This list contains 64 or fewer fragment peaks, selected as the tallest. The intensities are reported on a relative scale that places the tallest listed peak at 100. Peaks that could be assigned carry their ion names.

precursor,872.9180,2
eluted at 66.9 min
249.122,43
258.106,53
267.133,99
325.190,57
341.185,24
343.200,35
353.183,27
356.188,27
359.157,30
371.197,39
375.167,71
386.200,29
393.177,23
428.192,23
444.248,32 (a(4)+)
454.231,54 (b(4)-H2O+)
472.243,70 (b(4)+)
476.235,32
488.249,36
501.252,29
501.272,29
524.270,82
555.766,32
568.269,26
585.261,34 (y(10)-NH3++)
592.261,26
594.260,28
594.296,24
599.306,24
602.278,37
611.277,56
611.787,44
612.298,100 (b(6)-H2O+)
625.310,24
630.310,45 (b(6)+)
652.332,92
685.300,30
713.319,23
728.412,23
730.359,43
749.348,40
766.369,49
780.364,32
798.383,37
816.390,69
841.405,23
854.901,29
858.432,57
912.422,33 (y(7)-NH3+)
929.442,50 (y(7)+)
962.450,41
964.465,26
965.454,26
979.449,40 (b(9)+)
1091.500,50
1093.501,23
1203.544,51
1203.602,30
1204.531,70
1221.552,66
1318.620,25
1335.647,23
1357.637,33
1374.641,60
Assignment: [+57.0215]-ESVVSAADYFSRSNR
Confidence: 0.35
Measured neutral mass: 1743.821 Da

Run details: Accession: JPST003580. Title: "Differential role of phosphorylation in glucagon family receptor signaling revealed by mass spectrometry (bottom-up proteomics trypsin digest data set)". Species: Homo sapiens. Conditions of this sample: strain: FreeStyle 293-F; material: cells; treatment: vehicle (DMSO); time: 10 min. Digestion: trypsin.